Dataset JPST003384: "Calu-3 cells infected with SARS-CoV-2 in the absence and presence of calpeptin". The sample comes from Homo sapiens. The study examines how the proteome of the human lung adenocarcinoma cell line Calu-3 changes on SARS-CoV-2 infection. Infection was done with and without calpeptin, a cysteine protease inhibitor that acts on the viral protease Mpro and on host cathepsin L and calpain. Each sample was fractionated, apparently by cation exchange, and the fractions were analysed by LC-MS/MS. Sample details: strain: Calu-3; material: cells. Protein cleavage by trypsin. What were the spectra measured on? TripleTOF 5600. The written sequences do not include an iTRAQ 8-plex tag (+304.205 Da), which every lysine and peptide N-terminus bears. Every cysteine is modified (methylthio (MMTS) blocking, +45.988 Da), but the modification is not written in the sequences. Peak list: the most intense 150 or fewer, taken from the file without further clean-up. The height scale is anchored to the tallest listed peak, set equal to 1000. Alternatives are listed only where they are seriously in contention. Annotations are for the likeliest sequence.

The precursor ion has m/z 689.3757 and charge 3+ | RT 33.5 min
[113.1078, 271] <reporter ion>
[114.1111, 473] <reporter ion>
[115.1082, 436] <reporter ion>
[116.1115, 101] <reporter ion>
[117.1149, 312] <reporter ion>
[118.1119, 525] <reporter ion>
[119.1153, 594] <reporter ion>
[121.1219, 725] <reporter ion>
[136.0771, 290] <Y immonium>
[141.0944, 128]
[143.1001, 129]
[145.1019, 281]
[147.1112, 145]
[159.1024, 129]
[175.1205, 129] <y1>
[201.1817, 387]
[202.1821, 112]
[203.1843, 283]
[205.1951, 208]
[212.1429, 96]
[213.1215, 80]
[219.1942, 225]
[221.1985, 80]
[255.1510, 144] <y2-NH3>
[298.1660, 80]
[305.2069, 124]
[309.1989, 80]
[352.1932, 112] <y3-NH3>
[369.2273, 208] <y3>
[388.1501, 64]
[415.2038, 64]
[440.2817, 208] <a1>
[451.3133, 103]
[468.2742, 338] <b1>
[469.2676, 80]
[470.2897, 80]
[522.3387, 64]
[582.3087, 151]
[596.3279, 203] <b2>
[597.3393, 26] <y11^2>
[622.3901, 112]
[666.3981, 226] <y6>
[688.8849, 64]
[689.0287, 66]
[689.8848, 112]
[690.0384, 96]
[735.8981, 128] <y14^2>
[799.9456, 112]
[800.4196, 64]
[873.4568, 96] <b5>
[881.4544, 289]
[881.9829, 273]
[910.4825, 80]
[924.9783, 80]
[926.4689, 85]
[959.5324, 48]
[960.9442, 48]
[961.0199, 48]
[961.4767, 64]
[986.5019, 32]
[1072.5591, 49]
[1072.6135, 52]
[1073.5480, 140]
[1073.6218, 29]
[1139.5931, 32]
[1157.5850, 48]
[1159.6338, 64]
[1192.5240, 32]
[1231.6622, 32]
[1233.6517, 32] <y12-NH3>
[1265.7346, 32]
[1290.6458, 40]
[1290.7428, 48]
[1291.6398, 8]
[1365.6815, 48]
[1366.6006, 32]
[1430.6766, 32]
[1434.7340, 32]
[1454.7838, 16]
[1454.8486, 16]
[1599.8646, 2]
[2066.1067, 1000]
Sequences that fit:
  YQYGGLNSGRPVTPPR (prob. 0.90)
Elemental formula: C85[13C]7H144N27[15N]O26
Monoisotopic mass: 2065.1012 Da
Precursor mass error: +2.0 ppm
Bond coverage: 6 of 15
Neutral mass: 2065.105 Da
Order taken from the database: Y3-G5, L6-R10, P11-T13